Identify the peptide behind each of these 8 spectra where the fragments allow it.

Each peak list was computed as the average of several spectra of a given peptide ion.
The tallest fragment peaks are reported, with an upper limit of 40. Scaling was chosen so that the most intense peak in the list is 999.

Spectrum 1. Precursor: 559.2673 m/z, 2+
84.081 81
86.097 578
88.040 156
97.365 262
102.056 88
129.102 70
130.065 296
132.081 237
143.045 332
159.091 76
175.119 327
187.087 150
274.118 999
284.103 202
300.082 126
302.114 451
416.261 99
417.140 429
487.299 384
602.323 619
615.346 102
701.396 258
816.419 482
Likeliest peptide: DWDVN(+0.98)AAAVR, probability 99%
Theoretical neutral mass: 1116.5200 Da
Share of listed intensity explained: 66%
Interpreted peaks: 88.040 a1, 159.091 immonium W, 175.119 y1, 274.118 a2, 284.103 b2-H2O, 302.114 b2, 416.261 y4, 417.140 b3, 487.299 y5, 602.323 y6, 701.396 y7, 816.419 y8

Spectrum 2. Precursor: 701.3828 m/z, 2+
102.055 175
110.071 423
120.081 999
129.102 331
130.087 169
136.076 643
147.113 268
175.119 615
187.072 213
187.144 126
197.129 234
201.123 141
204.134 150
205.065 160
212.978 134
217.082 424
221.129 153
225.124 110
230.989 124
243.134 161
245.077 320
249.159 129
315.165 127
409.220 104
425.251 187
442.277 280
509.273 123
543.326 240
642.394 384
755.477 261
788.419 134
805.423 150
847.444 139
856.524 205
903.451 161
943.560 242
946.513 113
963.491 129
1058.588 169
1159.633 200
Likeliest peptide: ELTDSTIVTPGLR, probability 99%
Theoretical neutral mass: 1400.7511 Da
Share of listed intensity explained: 34%
Interpreted peaks: 102.055 a1, 175.119 y1, 225.124 b2-H2O, 243.134 b2, 425.251 y4-NH3, 442.277 y4, 543.326 y5, 642.394 y6, 755.477 y7, 856.524 y8, 943.560 y9, 1058.588 y10, 1159.633 y11

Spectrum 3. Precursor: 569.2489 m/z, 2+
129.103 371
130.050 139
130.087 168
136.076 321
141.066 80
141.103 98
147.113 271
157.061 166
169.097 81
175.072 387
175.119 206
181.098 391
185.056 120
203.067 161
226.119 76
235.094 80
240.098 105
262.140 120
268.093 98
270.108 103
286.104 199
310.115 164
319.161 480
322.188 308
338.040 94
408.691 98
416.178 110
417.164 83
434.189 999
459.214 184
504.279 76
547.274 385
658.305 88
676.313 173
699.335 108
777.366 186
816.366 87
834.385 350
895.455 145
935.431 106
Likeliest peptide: DSTGTEIN(+0.98)GDK, probability 99%
Theoretical neutral mass: 1136.4833 Da
Share of listed intensity explained: 63%
Interpreted peaks: 129.103 y1-H2O, 130.087 y1-NH3, 147.113 y1, 175.072 a2, 185.056 b2-H2O, 203.067 b2, 262.140 y2, 286.104 b3-H2O, 319.161 y3, 408.691 y8-H2O++, 416.178 y4-H2O, 417.164 y4-NH3, 434.189 y4, 459.214 y9-H2O++, 547.274 y5, 658.305 y6-H2O, 676.313 y6, 777.366 y7, 834.385 y8, 935.431 y9

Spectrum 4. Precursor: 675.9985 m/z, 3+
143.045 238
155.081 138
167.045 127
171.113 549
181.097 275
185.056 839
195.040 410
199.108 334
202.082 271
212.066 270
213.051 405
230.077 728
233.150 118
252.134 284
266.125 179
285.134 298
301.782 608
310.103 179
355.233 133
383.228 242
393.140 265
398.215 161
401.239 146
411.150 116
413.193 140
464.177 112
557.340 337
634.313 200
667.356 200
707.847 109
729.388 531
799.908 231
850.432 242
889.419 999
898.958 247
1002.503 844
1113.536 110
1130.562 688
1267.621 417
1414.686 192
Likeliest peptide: DNPTALFHQLC(+57.02)GDRPATL, probability 99%
Theoretical neutral mass: 2024.9738 Da
Share of listed intensity explained: 76%
Interpreted peaks: 171.113 PT-CO internal, 181.097 PT-H2O internal, 199.108 PT internal, 202.082 a2, 212.066 b2-H2O, 213.051 b2-NH3, 230.077 b2, 233.150 y2, 266.125 HQ internal, 285.134 FH internal, 310.103 b3-NH3, 383.228 y4-H2O, 398.215 LFH internal, 401.239 y4, 411.150 b4-NH3, 413.193 FHQ internal, 557.340 y5, 634.313 y11++, 667.356 PTALFH internal, 707.847 y12++, 729.388 y7, 799.908 y14++, 850.432 y15++, 889.419 y8, 898.958 y16++, 1002.503 y9, 1113.536 y10-NH3, 1130.562 y10, 1267.621 y11, 1414.686 y12

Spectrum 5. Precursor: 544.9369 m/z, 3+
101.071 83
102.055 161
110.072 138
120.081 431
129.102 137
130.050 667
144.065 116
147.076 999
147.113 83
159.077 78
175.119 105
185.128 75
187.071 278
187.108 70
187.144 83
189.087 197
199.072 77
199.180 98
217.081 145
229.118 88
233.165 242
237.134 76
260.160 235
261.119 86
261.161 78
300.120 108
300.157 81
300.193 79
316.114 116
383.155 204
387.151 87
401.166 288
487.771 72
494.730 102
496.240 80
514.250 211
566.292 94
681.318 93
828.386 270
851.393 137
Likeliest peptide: DTTTIIDGVGEEAAIQ, probability 60%
Interpreted peaks: 101.071 immonium Q, 102.055 immonium E, 130.050 y1-NH3, 147.076 y1, 159.077 GE-CO internal, 185.128 AI internal, 187.071 GE internal, 189.087 a2, 199.072 b2-H2O, 217.081 b2, 229.118 ID internal, 260.160 y2, 261.161 y2 M+1, 300.120 b3-H2O, 316.114 GEE internal, 387.151 GEEA internal, 401.166 b4-H2O, 514.250 b5-H2O

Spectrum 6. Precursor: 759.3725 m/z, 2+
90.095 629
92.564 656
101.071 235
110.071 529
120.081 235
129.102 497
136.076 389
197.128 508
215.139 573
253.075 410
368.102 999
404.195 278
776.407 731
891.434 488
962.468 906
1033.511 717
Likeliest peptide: ELNQAADNLACSLR, probability 90%
Theoretical neutral mass: 1516.7304 Da
Share of listed intensity explained: 42%
Interpreted peaks: 101.071 immonium Q, 215.139 a2, 776.407 y7, 891.434 y8, 962.468 y9, 1033.511 y10

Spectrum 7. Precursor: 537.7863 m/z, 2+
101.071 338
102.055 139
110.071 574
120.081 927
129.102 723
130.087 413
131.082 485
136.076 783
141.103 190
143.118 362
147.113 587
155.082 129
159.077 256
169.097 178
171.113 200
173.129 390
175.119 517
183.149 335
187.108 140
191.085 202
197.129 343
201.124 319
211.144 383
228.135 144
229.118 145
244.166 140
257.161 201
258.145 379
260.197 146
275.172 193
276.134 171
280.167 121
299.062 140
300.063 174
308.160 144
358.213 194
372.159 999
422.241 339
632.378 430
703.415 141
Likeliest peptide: E(-18.01)IM(+15.99)APLFQK, probability 99%
Theoretical neutral mass: 1073.5580 Da
Share of listed intensity explained: 48%
Interpreted peaks: 101.071 immonium Q, 120.081 immonium F, 129.102 y1-H2O, 130.087 y1-NH3, 147.113 y1, 197.129 a2, 257.161 y2-H2O, 258.145 y2-NH3, 275.172 y2, 308.160 b3-CH4SO, 358.213 PLF internal, 372.159 b3, 422.241 y3, 632.378 y5, 703.415 y6

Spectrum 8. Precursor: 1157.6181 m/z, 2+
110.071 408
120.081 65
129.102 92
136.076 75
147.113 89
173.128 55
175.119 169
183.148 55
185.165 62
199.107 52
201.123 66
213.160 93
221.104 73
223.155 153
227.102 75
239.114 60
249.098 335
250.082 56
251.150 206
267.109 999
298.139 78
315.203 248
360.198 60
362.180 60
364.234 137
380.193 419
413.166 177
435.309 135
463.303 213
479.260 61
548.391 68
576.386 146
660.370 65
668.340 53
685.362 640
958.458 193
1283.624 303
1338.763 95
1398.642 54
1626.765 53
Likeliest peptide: EHIPEADLAPLSVLEQSGLPAK, probability 60%
Interpreted peaks: 110.071 immonium H, 129.102 y1-H2O, 147.113 y1, 185.165 VL-CO internal, 199.107 PE-CO internal, 201.123 y2-NH3, 213.160 VL internal, 223.155 HI-CO internal, 227.102 PE internal, 239.114 a2, 249.098 b2-H2O, 251.150 HI internal, 267.109 b2, 298.139 PEA internal, 315.203 y3, 362.180 b3-H2O, 380.193 b3, 413.166 PEAD internal, 958.458 b9-H2O, 1338.763 y13

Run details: The material is from Escherichia coli. Fragmentation mode: HCD.